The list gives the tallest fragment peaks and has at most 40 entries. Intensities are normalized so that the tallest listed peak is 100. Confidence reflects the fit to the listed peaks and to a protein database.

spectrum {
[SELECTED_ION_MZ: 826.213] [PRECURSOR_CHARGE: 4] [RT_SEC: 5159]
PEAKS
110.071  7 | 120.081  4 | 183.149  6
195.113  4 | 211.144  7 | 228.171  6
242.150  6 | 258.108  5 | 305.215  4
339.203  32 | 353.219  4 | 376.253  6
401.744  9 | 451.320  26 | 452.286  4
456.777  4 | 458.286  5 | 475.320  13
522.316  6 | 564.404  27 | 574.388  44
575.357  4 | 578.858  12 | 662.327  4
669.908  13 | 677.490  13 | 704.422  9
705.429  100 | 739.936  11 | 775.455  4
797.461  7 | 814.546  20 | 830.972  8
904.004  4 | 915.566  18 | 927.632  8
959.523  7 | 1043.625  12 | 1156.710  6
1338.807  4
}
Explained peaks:
110.07  imm H
183.15  int. PL-CO
211.14  int. PL
242.15  int. LQ
258.11  int. QE
305.22  whole tag
339.20  int. PLQ
376.25  b1
451.32  y1
452.29  int. PLQL
475.32  b2
564.40  y2
574.39  b3
662.33  int. PNAEIH
669.91  y9++
677.49  y3
704.42  y10-H3PO4++
705.43  b4
739.94  y11-H3PO4++
775.46  y12-H3PO4++
814.55  y4
904.00  y14-H3PO4++
915.57  b6
927.63  y5
1043.63  b7
1156.71  b8
1338.81  y9
Top candidate: [TMTpro]-AVVMPLQLIQEQAAS[Phospho]PNAEIHILK[TMTpro]
Estimated confidence: 99%
Mods: a TMTpro tag on the N-terminus, phosphorylation on S15 and a TMTpro tag on K24 | Explained intensity: 84% | Protein: Kinesin-like protein KIF22 (KIF22, Q14807) | Neutral mass: 3300.823 Da | Residues whose order the peaks leave open: P5-L6, I9-S15, P16-E19

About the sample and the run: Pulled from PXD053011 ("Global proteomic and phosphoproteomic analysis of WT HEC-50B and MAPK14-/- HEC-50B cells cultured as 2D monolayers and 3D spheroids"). The sample was obtained from Homo sapiens. Experimental condition: strain: HEC-50B; material: cells; time: 12 days culture; extract: phosphopeptides (Fe-NTA enrichment); mixed conditions: wild type and MAPK14 knockout, 2D monolayer and 3D spheroid; fraction: 3. The digesting enzyme was trypsin. The fragmentation method was HCD, and the measurements were made on Orbitrap Exploris 480.